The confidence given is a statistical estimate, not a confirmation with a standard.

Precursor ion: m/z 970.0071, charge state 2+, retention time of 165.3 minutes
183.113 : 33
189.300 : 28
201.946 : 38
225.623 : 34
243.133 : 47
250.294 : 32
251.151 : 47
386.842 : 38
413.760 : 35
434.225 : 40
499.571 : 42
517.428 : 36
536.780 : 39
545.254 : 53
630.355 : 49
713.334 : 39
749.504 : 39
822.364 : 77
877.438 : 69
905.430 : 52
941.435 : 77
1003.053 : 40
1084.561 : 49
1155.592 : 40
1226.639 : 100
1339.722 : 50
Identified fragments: b2 = 243.133, y5 = 630.355, y9 = 1084.561, y10 = 1155.592, y11 = 1226.639, y12 = 1339.722
Possible sequences:
- ELEDLLAAIPEDNVIER - 90%
Bonds covered: 6 of 16
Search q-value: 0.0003
Stretches of unproven order: E1-L2, E3-L5, I9-D12, N13-R17

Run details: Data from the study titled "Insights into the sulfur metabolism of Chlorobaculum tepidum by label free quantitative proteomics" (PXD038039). Sample: Chlorobaculum tepidum TLS. Recorded for this sample: material: whole cell lysate; time: 40 hours post incubation. The proteins had been digested by trypsin. For these spectra the fragmentation method was HCD.